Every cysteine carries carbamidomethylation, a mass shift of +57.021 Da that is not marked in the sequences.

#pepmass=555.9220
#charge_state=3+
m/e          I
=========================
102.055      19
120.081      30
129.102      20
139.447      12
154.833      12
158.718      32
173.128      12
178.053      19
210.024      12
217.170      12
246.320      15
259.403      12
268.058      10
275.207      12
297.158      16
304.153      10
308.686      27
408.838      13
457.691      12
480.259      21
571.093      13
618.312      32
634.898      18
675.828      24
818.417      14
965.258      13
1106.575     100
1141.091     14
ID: EGEDEFLDDWRVR, probability 90%
Modified residues: none; Elemental formula: C72H104N20O26; Calculated monoisotopic mass: 1664.7431 Da; Precursor mass error: +0.7 ppm; Intensity explained: 45%; Backbone bonds with an ion: 5 of 12; Species: Escherichia coli; Neutral mass: 1664.744 Da; Order not fixed by the main ion series: E1-E3, L7-D9, W10-R13
Annotation: 1106.575 [y(8)+], 618.312 [y(9)++], 120.081 [F immonium], 308.686 [y(4)++], 675.828 [y(10)++], 480.259 [y(7)++], 102.055 [a(1)+]

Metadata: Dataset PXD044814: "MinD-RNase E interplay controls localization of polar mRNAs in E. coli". The sample was obtained from Escherichia coli. Sample details: strain: chi1488 (minicell-producing); material: minicells (cell poles); extract: anti-GFP pull-down of MS2-GFP-bound RNA, on-bead tryptic digest. Digestion: trypsin. The instrument was Q Exactive Plus. Multiply charged fragments may be listed at their singly charged m/z, since the data were charge-deconvoluted.